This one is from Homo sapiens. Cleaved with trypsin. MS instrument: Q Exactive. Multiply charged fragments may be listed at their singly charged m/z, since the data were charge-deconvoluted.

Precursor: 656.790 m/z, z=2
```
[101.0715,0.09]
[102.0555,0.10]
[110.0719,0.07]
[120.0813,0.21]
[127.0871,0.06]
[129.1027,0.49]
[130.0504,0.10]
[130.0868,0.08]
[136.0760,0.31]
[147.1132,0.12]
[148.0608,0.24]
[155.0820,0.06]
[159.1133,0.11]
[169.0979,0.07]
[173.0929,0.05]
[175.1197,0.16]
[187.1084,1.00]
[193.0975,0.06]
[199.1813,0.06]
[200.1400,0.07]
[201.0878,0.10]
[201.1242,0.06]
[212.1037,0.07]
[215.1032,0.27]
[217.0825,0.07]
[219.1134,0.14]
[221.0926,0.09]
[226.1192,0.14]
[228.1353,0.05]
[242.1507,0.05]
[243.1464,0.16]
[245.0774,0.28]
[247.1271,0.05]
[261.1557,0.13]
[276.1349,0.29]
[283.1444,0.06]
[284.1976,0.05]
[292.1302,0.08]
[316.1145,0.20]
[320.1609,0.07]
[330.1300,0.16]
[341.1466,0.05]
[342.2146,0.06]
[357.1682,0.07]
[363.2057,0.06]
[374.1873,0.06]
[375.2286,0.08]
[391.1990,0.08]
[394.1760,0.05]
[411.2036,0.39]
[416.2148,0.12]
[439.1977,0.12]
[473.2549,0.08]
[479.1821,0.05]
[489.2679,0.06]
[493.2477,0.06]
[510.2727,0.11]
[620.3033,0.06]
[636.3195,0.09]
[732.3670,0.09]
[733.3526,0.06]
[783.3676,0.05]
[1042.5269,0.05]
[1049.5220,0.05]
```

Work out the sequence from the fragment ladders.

A neutral mass of 1311.565 Da follows from the precursor at m/z 656.790 with charge 2+.

We read the y series from the C-terminus, starting from water plus a proton (19.018):
y1 148.0608: +129.0430 = E
y2 247.1271: +99.0663 = V
y3 375.2286: +128.1015 = K
y4 489.2679: +114.0393 = N
y5 620.3033: +131.0354 = M
y6 783.3676: +163.0643 = Y
Gap from the last y ion to MH+: 529.21 = an unresolved gap

b series, N-terminal residue first, counted from a proton (1.007):
b2 215.1032: +214.0959 = a gap, perhaps D + V
b3 330.1300: +115.0268 = D

From b 330.1300, y 783.3676 and the neutral mass: 200.08 = a gap, perhaps A + E

That gives [214.0959]D[200.08]YMNKVE; these steps do not settle the rest.

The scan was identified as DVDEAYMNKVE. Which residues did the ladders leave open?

214.0959 Da is DV, whose residues add up to 214.095.
200.08 Da is EA, whose residues add up to 200.080.
Peptide mass: 1311.565 Da (calculated).

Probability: 99%
Ion assignments:
y1	148.0608
y2	247.1271
y3	375.2286
y4	489.2679
y5	620.3033
y6	783.3676
b2	215.1032
b3	330.1300
y1-H2O	130.0504
a2	187.1084
int. DEA	316.1145
int. NKV	342.2146
int. MNK	374.1873
int. MNKV	473.2549
imm. E	102.0555
imm. Y	136.0760